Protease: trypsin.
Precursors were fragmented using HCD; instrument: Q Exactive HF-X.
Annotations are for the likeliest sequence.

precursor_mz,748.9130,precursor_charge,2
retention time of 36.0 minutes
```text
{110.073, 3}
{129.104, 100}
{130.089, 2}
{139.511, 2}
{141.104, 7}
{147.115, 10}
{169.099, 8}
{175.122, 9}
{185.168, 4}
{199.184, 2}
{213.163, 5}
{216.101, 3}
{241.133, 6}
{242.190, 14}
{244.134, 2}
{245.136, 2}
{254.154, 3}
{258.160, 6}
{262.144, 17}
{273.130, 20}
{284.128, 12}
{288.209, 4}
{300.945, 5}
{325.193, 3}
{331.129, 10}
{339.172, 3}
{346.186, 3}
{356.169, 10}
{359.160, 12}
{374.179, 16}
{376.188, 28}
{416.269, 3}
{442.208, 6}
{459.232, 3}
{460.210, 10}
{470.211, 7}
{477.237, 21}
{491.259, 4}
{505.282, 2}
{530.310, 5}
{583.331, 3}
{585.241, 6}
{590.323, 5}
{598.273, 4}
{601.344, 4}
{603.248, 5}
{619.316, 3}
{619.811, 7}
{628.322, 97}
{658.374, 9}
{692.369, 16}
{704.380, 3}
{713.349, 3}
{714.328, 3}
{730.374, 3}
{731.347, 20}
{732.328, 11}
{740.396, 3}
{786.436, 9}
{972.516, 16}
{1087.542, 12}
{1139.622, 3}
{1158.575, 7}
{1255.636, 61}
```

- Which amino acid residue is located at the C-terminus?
  R, that is, arginine.

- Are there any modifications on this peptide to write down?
  None to report.

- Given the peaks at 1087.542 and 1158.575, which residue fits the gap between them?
  Observed difference: 71.033. Matching residue: alanine (A). Residue mass: 71.037.

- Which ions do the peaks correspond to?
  {"y1": 175.122, "y2": 288.209, "y3": 416.269, "y4": 530.310, "y5": 658.374, "y6": 786.436, "y7": 972.516, "y8": 1087.542, "y9": 1158.575, "y10": 1255.636, "y10 2+": 628.322, "y11 2+": 692.369, "b2": 242.190, "y10-H2O 2+": 619.316, "y10-NH3 2+": 619.811, "precursor-NH3 2+": 740.396, "internal PAD": 284.128, "internal PADW": 470.211, "internal PADWQ": 598.273}

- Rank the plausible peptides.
  IKPADWQQNQLR (prob. 0.99)